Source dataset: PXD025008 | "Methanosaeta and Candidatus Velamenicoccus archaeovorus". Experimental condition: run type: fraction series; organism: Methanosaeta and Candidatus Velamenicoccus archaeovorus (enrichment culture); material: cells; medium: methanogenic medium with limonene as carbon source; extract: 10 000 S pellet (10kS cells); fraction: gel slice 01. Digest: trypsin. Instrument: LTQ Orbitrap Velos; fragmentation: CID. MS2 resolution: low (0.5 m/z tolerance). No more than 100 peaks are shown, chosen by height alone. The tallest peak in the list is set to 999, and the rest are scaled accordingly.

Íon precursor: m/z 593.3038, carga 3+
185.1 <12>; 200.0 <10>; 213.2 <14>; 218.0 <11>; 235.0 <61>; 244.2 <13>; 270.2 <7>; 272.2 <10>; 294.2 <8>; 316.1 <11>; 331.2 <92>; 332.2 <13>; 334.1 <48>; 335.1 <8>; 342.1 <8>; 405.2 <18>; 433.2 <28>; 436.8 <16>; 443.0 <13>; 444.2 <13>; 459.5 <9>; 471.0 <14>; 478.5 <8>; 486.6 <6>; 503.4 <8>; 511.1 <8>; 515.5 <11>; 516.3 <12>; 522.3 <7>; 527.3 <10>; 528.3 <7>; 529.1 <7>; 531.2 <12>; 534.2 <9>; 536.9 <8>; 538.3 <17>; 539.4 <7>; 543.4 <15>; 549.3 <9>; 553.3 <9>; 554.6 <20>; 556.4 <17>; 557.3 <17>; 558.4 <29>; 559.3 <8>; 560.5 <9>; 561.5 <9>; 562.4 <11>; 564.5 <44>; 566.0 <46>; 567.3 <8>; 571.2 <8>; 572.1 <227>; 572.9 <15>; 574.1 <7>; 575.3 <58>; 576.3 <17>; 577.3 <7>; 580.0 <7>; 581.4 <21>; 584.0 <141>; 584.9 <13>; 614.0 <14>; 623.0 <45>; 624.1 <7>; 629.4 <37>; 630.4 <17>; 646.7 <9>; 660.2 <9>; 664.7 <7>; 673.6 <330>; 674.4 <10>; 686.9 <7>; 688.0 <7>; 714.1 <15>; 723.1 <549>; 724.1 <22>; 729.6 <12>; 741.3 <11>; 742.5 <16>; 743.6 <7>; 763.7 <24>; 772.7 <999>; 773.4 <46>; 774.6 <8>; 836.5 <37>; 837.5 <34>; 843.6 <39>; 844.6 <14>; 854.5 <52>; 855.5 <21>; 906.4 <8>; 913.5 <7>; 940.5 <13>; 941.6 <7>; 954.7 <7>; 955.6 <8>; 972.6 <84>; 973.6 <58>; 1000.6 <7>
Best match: SM(ox)VVTEQDVADKLQAK, probability 99%
PTMs: oxidation on M2; Monoisotopic mass: 1776.8928 Da; Mass error: -1.8 ppm; Matched intensity: 55%; Precursor neutral mass: 1776.890 Da
Assigned peaks: b2 (235.0), b3 (334.1), b4 (433.2), y15(3+) (564.5), y11(2+) (623.0), y12(2+) (673.6), y13(2+) (723.1), y14(2+) (772.7), y8-H2O (854.5)